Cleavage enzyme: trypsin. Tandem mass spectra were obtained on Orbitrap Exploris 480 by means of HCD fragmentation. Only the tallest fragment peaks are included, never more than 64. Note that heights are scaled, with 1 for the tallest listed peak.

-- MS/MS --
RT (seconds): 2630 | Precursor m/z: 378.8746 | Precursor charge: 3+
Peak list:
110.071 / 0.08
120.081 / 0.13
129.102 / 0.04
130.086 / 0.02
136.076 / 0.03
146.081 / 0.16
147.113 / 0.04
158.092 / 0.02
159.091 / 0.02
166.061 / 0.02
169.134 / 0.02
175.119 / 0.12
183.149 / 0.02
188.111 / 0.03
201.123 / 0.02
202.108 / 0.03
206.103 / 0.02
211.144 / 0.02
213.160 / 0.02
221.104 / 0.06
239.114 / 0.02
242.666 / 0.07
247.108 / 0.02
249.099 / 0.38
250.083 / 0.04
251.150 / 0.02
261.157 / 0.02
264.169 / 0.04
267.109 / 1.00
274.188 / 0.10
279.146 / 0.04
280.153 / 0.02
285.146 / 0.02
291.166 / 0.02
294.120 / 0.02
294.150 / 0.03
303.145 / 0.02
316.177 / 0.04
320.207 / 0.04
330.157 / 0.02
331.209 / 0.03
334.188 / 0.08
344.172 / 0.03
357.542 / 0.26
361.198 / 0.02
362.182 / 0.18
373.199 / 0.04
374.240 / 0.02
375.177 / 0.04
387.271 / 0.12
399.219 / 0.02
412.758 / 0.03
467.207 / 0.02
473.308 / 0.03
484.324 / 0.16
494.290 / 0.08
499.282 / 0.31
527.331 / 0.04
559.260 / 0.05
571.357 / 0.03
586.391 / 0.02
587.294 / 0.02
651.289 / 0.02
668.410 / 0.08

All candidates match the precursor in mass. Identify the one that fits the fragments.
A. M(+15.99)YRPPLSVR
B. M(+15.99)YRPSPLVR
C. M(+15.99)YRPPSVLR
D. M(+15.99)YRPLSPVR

M(+15.99)YRPSPLVR, labeled B.

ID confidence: almost certain, 99%
Annotated peaks: 175.119 (y1), 274.188 (y2), 387.271 (y3), 484.324 (y4), 242.666 (y4(2+)), 571.357 (y5), 668.410 (y6), 412.758 (y7(2+)), 494.290 (y8(2+)), 467.207 (b3), 651.289 (b5), 158.092 (y1-17), 247.108 (b2-64), 587.294 (b5-64), 357.542 (precursor-64(3+)), 373.199 (precursor-17(3+)), 136.076 (Y immonium)